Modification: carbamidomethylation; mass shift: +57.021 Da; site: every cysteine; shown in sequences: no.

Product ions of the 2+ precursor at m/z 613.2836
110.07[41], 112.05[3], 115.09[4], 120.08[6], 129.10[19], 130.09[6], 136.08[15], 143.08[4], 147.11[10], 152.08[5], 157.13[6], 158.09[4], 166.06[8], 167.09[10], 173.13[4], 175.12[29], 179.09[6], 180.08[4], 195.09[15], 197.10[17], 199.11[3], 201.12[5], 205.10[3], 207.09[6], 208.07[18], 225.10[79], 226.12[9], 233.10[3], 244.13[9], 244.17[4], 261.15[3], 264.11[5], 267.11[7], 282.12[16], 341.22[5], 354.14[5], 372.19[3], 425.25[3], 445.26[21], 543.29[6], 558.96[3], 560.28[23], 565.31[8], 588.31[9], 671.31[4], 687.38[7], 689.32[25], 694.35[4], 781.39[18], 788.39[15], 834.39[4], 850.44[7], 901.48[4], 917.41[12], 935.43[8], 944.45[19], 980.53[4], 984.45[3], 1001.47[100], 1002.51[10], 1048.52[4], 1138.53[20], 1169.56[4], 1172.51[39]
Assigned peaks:
H immonium 110.07
Y immonium 136.08
y1-NH3 158.09
internal HG-CO 167.09
y1 175.12
internal HG 195.09
a2 197.10
b2-H2O 207.09
b2 225.10
b3-H2O 264.11
b3 282.12
y4 565.31
y5 694.35
y6 781.39
y7 944.45
y8 1001.47
y9 1138.53
Peptide call: SHGYSENYLR
Certainty: very high, 99%
Mods: none; Molecular formula: C53H76N16O18; Monoisotopic mass: 1224.5523 Da; Error: +0.2 ppm; Matched intensity: 52%; Bonds covered: 7 of 9; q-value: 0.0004; Neutral mass: 1224.553 Da; Order not fixed by the main ion series: N7-L9

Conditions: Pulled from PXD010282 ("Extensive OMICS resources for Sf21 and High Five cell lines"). The study covers Spodoptera frugiperda and Trichoplusia ni. Recorded for this sample: strain: Sf21; material: cells; extract: tryptic peptides, high pH reversed-phase prefractionated; method: MaxQuant Andromeda peak list, HCD FTMS. The protease here was trypsin. Charge deconvolution was applied to those fragments whose charge was readable.